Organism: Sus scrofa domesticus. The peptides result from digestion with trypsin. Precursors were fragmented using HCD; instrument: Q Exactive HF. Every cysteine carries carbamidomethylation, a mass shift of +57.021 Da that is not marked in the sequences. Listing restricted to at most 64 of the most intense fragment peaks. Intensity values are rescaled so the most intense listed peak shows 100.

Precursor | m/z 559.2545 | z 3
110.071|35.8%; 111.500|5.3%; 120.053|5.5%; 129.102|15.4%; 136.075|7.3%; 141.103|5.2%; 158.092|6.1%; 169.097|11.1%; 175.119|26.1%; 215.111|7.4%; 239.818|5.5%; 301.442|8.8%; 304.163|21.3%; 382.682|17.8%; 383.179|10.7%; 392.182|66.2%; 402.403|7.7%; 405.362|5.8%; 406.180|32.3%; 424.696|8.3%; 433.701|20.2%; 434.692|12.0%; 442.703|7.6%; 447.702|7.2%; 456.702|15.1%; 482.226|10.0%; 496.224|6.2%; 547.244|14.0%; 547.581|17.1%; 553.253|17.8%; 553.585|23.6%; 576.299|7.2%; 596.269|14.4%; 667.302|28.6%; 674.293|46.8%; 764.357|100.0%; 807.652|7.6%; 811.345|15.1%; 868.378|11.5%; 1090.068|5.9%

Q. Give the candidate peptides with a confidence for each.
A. LRCEDHTPAYEER (prob. 0.99)

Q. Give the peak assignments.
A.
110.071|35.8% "imm(H)"; 111.500|5.3% "?"; 120.053|5.5% "?"; 129.102|15.4% "?"; 136.075|7.3% "imm(Y)"; 141.103|5.2% "int. PA-CO"; 158.092|6.1% "y1-NH3+"; 169.097|11.1% "int. PA"; 175.119|26.1% "y1+"; 215.111|7.4% "?"; 239.818|5.5% "?"; 301.442|8.8% "?"; 304.163|21.3% "y2+"; 382.682|17.8% "y6++"; 383.179|10.7% "?"; 392.182|66.2% "?"; 402.403|7.7% "?"; 405.362|5.8% "?"; 406.180|32.3% "b6++"; 424.696|8.3% "y7-NH3++"; 433.701|20.2% "?"; 434.692|12.0% "?"; 442.703|7.6% "?"; 447.702|7.2% "b7-H2O++"; 456.702|15.1% "b7++"; 482.226|10.0% "?"; 496.224|6.2% "b8-H2O++"; 547.244|14.0% "?"; 547.581|17.1% "?"; 553.253|17.8% "precursor-H2O+++"; 553.585|23.6% "precursor-NH3+++"; 576.299|7.2% "?"; 596.269|14.4% "y4+"; 667.302|28.6% "y5+"; 674.293|46.8% "b5+"; 764.357|100.0% "y6+"; 807.652|7.6% "?"; 811.345|15.1% "b6+"; 868.378|11.5% "?"; 1090.068|5.9% "?"